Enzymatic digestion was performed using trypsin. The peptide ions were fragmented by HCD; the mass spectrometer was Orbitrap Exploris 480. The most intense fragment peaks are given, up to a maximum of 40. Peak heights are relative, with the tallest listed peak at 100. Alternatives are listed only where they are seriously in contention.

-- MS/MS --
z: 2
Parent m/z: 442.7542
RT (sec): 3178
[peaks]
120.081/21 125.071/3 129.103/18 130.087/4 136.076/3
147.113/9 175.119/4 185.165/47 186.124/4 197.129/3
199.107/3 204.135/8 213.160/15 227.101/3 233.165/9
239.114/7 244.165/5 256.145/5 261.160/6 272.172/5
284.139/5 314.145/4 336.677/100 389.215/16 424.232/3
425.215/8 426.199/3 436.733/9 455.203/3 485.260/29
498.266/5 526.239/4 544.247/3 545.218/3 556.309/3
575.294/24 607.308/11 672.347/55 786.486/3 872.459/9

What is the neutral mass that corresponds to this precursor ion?
With 1.00728 as the proton mass, (m/z − 1.00728) × 2 = 883.494 Da.

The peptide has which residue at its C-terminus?
K, that is, lysine.

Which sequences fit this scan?
LVPWGNAK (probable, 95%)

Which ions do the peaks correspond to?
129.10 y1-H2O
130.09 y1-NH3
147.11 y1
185.17 a2
197.13 VP internal
213.16 b2
256.15 PW-CO internal
284.14 PW internal
336.68 y6^2+
389.22 y4
455.20 PWGN internal
526.24 PWGNA internal
575.29 y5
672.35 y6

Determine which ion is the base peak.
The ion y6^2+ gives the peak at m/z 336.677; it corresponds to the last 6 residues (PWGNAK), charge 2+.